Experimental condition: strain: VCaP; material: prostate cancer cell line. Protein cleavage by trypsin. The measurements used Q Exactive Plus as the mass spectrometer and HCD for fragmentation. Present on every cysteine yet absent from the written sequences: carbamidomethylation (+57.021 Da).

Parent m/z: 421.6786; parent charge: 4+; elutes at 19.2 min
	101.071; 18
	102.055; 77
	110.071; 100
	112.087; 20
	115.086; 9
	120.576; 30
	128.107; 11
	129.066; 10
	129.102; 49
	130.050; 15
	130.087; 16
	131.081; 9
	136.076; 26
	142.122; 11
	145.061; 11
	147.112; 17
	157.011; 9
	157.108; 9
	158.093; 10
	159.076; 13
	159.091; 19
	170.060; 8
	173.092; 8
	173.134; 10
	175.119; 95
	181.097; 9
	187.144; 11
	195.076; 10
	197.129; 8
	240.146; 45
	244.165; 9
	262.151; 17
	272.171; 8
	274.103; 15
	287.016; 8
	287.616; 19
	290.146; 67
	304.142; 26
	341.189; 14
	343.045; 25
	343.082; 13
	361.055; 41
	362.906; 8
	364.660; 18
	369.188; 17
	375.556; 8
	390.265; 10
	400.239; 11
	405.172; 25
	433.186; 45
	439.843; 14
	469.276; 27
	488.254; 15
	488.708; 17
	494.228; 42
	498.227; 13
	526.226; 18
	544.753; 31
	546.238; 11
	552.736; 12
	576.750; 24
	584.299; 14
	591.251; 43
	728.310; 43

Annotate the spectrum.
101.071: Imm-Q
102.055: Imm-E
110.071: Imm-H
112.087: Imm-R-NH3
157.108: y1-H2O+
158.093: y1-NH3+
159.091: Imm-W
175.119: y1+
240.146: b2-CH4SO+
287.616: y4-NH3++
290.146: y2+
304.142: b2+
364.660: y5++
369.188: b3-CH4SO+
405.172: y3+
433.186: b3+
488.708: y7-NH3++
498.227: b4-CH4SO+
552.736: y8-H2O++
591.251: y4+
728.310: y5+

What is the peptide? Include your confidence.
#1 RM(ox)EEEQHHWDDR (very high)

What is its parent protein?
Zinc finger RNA-binding protein (ZFR, Q96KR1), residues 670 to 681.